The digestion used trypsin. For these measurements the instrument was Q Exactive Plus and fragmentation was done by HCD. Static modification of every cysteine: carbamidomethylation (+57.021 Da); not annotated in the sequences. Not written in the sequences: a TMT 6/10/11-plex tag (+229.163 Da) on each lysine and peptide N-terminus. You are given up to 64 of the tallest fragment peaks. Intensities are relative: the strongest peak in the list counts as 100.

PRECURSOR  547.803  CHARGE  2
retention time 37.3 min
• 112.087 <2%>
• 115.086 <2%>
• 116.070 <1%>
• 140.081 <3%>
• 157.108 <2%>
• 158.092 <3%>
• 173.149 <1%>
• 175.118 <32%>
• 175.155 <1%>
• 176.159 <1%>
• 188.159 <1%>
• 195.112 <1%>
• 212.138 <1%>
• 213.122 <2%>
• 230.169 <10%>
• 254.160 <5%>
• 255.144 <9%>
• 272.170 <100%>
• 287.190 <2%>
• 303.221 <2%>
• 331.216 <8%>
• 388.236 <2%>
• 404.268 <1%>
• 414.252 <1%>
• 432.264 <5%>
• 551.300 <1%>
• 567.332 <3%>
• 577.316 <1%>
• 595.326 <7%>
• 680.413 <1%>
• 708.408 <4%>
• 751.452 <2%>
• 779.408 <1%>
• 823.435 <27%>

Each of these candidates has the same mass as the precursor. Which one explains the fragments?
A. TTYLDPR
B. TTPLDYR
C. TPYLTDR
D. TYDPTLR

A
A count of matched b and y ions gives 7 for A, 3 for B, 2 for C and 2 for D.

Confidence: 85%
Other candidates: TTYIDPR	10%
Ion assignments under the best match: 175.118 -> y1; 272.170 -> y2; 331.216 -> b1; 432.264 -> b2; 595.326 -> b3; 708.408 -> b4; 823.435 -> b5; 157.108 -> y1-H2O; 158.092 -> y1-NH3; 254.160 -> y2-H2O; 255.144 -> y2-NH3; 414.252 -> b2-H2O; 577.316 -> b3-H2O; 303.221 -> a1; 404.268 -> a2; 567.332 -> a3; 680.413 -> a4; 112.087 -> imm. R-NH3; 230.169 -> cleaved tag